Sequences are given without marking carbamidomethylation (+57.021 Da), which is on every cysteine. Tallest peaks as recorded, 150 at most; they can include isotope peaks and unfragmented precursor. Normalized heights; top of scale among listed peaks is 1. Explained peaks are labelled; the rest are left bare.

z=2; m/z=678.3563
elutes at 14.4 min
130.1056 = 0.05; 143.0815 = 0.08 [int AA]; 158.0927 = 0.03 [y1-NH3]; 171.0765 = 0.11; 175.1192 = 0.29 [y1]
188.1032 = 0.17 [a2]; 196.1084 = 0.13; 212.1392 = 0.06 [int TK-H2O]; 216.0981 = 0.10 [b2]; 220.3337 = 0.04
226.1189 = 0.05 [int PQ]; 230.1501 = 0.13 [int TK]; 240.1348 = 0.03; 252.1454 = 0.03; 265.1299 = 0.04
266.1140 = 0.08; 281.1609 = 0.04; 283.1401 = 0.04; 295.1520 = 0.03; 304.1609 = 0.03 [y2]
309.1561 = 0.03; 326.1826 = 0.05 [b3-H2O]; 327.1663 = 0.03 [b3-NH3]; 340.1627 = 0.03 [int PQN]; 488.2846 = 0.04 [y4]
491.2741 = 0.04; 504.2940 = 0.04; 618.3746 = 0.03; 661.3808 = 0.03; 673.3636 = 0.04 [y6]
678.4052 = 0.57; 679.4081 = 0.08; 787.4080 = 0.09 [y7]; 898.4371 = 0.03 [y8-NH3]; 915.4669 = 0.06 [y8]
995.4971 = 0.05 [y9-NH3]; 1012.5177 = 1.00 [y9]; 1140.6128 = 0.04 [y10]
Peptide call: NTKPQNNAALER
Posterior probability: 99%
Mods: none; Chemical formula: C55H94N20O20; Cleavages seen: 8 of 11; Protein match: Chloride intracellular channel protein (CLIC5, A0A3Q2H2M2); Position in protein: 288-299; Measured neutral mass: 1354.698 Da; Stretches of unproven order: N1-T2, N7-A8, A9-L10

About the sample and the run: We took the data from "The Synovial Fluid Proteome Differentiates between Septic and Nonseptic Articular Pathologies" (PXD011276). Sample species: Equus caballus. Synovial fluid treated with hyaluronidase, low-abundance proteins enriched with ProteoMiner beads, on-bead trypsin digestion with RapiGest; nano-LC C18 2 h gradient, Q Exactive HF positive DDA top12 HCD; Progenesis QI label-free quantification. The sample: material: synovial fluid; health: healthy; collection: post mortem, abattoir; extract: ProteoMiner low-abundance protein enrichment, on-bead tryptic digest. The peptides come from proteins digested with trypsin.